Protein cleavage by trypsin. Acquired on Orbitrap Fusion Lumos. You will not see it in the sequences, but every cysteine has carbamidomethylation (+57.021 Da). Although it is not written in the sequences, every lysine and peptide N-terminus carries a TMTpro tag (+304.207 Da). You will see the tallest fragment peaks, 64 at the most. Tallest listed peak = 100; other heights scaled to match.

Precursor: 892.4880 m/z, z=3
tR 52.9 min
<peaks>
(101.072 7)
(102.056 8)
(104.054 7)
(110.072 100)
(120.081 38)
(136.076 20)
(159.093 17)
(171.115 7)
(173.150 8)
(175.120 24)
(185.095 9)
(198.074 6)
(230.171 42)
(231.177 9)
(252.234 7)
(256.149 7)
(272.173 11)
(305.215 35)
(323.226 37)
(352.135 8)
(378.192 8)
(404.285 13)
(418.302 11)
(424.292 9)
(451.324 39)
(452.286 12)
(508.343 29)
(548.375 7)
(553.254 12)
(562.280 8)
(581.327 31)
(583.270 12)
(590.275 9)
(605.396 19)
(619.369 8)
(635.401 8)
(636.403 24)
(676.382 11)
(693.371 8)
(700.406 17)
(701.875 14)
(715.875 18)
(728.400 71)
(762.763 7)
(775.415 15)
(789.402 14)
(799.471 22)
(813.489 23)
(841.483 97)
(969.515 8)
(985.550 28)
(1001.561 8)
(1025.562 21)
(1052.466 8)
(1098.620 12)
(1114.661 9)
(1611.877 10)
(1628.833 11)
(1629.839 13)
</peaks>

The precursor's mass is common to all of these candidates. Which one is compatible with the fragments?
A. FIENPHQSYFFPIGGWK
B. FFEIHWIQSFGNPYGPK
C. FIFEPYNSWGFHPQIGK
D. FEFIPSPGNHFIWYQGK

It's D: FEFIPSPGNHFIWYQGK.

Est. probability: 99%
Explained peaks: 101.072 = imm Q, 102.056 = imm E, 110.072 = imm H, 120.081 = imm F, 136.076 = imm Y, 159.093 = imm W, 185.095 = int(PS), 305.215 = whole tag, 424.292 = a1+, 451.324 = y1+, 452.286 = b1+, 508.343 = y2+, 553.254 = int(PGNHF), 581.327 = b2+, 590.275 = int(PSPGNH), 619.369 = y3-NH3+, 636.403 = y3+, 700.406 = a3+, 715.875 = b10++, 728.400 = b3+, 789.402 = b11++, 799.471 = y4+, 813.489 = a4+, 841.483 = b4+, 985.550 = y5+, 1025.562 = b6+, 1098.620 = y6+